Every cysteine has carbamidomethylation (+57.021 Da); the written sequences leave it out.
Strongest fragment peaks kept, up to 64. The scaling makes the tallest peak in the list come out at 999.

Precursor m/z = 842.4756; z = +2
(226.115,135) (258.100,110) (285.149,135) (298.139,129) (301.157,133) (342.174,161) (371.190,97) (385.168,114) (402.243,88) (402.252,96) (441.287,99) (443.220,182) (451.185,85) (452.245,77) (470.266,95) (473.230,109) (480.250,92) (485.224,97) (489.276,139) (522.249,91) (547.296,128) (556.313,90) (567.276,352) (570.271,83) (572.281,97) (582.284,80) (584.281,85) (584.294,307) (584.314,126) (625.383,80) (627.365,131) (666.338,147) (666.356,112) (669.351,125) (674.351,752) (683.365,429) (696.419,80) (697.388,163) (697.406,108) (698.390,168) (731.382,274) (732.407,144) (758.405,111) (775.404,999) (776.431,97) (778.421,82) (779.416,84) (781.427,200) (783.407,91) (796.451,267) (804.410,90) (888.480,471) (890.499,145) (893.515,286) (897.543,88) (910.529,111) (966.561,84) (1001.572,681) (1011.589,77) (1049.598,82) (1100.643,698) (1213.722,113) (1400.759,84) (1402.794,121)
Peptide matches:
- NVAGEIVLITGAGSGLGR 0.99
Modified residues: none
Share of listed intensity explained: 54%
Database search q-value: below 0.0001
Neutral mass: 1682.937 Da
Matched peaks: 285.149 [b3] | 342.174 [b4] | 371.190 [int(AGEI)] | 402.243 [y4] | 489.276 [y5] | 567.276 [b6-NH3] | 584.294 [b6] | 666.338 [b7-NH3] | 674.351 [y8] | 683.365 [b7] | 775.404 [y9] | 776.431 [y17-H2O++] | 779.416 [b8-NH3] | 796.451 [b8] | 888.480 [y10] | 1001.572 [y11] | 1049.598 [b11-H2O] | 1100.643 [y12] | 1213.722 [y13]

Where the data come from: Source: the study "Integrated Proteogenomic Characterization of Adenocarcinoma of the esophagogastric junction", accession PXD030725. Species of origin: Homo sapiens. Conditions of this sample: material: esophagogastric junction tissue. The proteins were cleaved with trypsin. Which instrument? autoflex.